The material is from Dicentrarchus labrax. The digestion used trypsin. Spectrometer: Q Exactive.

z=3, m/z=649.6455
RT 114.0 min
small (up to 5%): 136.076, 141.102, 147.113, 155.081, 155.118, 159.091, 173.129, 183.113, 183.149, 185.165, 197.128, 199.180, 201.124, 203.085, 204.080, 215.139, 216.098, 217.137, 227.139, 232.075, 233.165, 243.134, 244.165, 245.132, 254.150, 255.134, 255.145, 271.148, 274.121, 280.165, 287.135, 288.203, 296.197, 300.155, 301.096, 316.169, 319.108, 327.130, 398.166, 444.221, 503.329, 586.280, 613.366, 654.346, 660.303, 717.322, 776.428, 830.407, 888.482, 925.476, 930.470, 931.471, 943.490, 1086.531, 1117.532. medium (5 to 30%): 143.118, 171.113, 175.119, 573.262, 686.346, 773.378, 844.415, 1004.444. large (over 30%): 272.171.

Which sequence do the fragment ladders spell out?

Precursor m/z = 649.6455, charge = 3+, neutral mass = 1945.915 Da.

y series, C-terminal end first, starting from the mass of water plus a proton (19.018):
y1 175.119: +156.101 = R
y2 272.171: +97.052 = P
y4 444.221: +172.050 = perhaps D + G (order unknown)
y5 573.262: +129.041 = E
y6 686.346: +113.084 = L/I
y7 773.378: +87.032 = S
y8 844.415: +71.037 = A
y9 1004.444: +160.029 = C(+57.02)
y10 1117.532: +113.088 = L/I
Gap from the last y ion to MH+: 829.39 = unidentified residues

b ions in order from the N-terminus, measured from a proton (1.007):
b2 171.113: +170.106 = perhaps A + V, or G + L/I (order unknown)
b3 300.155: +129.042 = E
b(n) 586.280: +286.125 = unidentified residues
b(n) 717.322: +131.042 = M
b(n) 830.407: +113.085 = L/I
b(n) 943.490: +113.083 = L/I

What the steps support is (170.106 Da)E(286.125 Da)MLLC(cam)ASLE(172.050 Da)PR; they leave the rest open. Leu and Ile weigh the same, so both are written L.

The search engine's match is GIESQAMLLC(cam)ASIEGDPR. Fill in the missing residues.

Gap 170.106 -> GI (170.106)
Gap 286.125 -> SQA (286.128)
Gap 172.050 -> GD (172.048)
Calculated mass 1945.924 Da; observed 1945.915 Da.

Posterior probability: 0.99
Fragment assignments: a2 (143.118), b2 (171.113), internal SI-CO (173.129), y1 (175.119), internal SI-H2O (183.113), internal SI (201.124), internal AM (203.085), internal C(cam)A-CO (204.080), internal IE-CO (215.139), internal SQ (216.098), internal ML-CO (217.137), internal C(cam)A (232.075), internal IE (243.134), internal ML (245.132), y2-NH3 (255.145), y2 (272.171), internal LC(cam) (274.121), y5^2+ (287.135), b3 (300.155), internal C(cam)AS-H2O (301.096), internal AML (316.169), internal C(cam)AS (319.108), y4 (444.221), y5 (573.262), b6 (586.280), y6 (686.346), b7 (717.322), y7 (773.378), b8 (830.407), y8 (844.415), b9-H2O (925.476), b9 (943.490), y9 (1004.444), y10 (1117.532)